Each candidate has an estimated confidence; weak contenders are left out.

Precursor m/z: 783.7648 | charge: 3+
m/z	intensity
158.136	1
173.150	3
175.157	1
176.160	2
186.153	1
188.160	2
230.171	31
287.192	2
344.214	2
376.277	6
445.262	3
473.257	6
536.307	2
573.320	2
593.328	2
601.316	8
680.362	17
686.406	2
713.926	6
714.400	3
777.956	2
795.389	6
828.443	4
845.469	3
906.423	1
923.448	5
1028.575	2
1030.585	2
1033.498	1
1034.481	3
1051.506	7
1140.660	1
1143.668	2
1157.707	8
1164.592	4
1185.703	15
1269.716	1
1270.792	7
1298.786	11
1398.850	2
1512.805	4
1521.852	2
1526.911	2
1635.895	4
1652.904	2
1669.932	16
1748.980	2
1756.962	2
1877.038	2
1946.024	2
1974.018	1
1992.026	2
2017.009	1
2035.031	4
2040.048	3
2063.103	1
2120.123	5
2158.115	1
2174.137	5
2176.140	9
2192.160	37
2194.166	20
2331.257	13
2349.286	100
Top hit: (tmt)-GGEQINK(tmt)IQQDSGC(cam)K(tmt) [high, 99%]
Modifications: a TMT 6/10/11-plex tag on the N-terminus, a TMT 6/10/11-plex tag on K7, carbamidomethylation on C14 and a TMT 6/10/11-plex tag on K15
Molecular formula: C90[13C]12H172N25[15N]3O32S
Calculated monoisotopic mass: 2348.2727 Da
Error: -0.0 ppm
Stretches of unproven order: none
Peak assignments:
158.136	1	?
173.150	3	?
175.157	1	?
176.160	2	?
186.153	1	?
188.160	2	?
230.171	31	intact tag
287.192	2	b1
344.214	2	b2
376.277	6	y1
445.262	3	a3
473.257	6	b3
536.307	2	y2
573.320	2	a4
593.328	2	y3
601.316	8	b4
680.362	17	y4
686.406	2	a5
713.926	6	b9^2+
714.400	3	b5
777.956	2	b10^2+
795.389	6	y5
828.443	4	b6
845.469	3	?
906.423	1	y6-NH3
923.448	5	y6
1028.575	2	?
1030.585	2	?
1033.498	1	y7-H2O
1034.481	3	y7-NH3
1051.506	7	y7
1140.660	1	?
1143.668	2	?
1157.707	8	a7
1164.592	4	y8
1185.703	15	b7
1269.716	1	?
1270.792	7	a8
1298.786	11	b8
1398.850	2	?
1512.805	4	?
1521.852	2	y9
1526.911	2	?
1635.895	4	y10
1652.904	2	b11-NH3
1669.932	16	b11
1748.980	2	y11
1756.962	2	b12
1877.038	2	y12
1946.024	2	a14
1974.018	1	b14
1992.026	2	?
2017.009	1	?
2035.031	4	?
2040.048	3	?
2063.103	1	y14
2120.123	5	?
2158.115	1	?
2174.137	5	?
2176.140	9	?
2192.160	37	?
2194.166	20	?
2331.257	13	?
2349.286	100	prec

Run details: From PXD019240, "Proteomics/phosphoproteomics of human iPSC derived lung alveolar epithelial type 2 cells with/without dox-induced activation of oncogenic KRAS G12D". In terms of species, the sample is from Homo sapiens. Sample conditions: strain: iPSC line with NKX2-1 GFP and SFTPC tdTomato reporters; material: iPSC-derived alveolar epithelial type 2 cells; genotype: doxycycline-inducible KRAS G12D in AAVS1; extract: whole proteome; tmt mix: doxycycline vs vehicle. The protease used was trypsin. Run on Q Exactive HF-X. The software merged each recognised isotope cluster into one peak at charge 1.